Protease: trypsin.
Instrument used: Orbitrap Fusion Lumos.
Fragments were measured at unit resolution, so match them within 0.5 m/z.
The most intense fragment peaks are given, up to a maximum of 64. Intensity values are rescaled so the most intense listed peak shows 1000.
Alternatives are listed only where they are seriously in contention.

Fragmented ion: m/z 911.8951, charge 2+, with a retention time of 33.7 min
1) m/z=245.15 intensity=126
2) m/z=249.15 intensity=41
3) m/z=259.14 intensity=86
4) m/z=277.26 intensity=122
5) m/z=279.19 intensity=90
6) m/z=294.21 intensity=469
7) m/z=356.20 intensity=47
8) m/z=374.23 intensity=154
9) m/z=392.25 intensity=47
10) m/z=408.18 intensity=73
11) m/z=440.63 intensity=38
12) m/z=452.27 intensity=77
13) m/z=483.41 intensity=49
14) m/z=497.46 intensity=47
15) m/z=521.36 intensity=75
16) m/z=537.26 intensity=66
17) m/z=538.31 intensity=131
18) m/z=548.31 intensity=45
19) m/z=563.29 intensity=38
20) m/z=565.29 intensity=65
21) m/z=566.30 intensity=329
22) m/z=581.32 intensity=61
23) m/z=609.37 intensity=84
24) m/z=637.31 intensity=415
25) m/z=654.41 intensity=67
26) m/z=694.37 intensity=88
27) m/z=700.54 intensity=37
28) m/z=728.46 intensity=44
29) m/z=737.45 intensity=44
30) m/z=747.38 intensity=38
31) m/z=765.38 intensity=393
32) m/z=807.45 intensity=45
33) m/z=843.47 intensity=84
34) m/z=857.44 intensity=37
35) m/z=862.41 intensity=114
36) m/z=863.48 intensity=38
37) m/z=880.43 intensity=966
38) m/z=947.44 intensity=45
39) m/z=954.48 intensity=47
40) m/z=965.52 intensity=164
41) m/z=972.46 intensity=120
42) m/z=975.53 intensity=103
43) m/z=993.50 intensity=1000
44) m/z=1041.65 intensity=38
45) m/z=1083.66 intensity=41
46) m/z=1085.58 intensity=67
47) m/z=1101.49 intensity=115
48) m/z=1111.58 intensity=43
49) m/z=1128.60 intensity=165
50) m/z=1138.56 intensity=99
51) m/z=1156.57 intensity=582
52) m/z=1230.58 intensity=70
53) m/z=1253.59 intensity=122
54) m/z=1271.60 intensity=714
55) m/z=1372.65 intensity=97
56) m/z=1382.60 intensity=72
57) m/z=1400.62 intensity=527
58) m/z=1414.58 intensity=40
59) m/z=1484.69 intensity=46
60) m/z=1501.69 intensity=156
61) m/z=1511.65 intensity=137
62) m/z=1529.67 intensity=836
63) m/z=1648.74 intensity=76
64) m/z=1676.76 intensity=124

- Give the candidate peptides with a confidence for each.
  DAIEHAQDLYDEEFQ
Reliability: very strong, 99%

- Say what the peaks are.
  294.21 y2, 566.30 b5, 637.31 b6, 765.38 b7, 880.43 b8, 993.50 b9, 1156.57 b10, 1271.60 b11, 1400.62 b12, 1529.67 b13, 1676.76 b14, 548.31 b5-H2O, 747.38 b7-H2O, 374.23 b7-H2O 2+, 862.41 b8-H2O, 975.53 b9-H2O, 1138.56 b10-H2O, 1253.59 b11-H2O, 1382.60 b12-H2O, 1511.65 b13-H2O, 538.31 a5, 609.37 a6, 737.45 a7, 965.52 a9, 1128.60 a10, 1372.65 a12, 1501.69 a13, 1648.74 a14

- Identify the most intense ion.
  That peak, m/z 993.50, is b9: the first 9 residues (DAIEHAQDL), charge 1+.

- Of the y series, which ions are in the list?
  y2.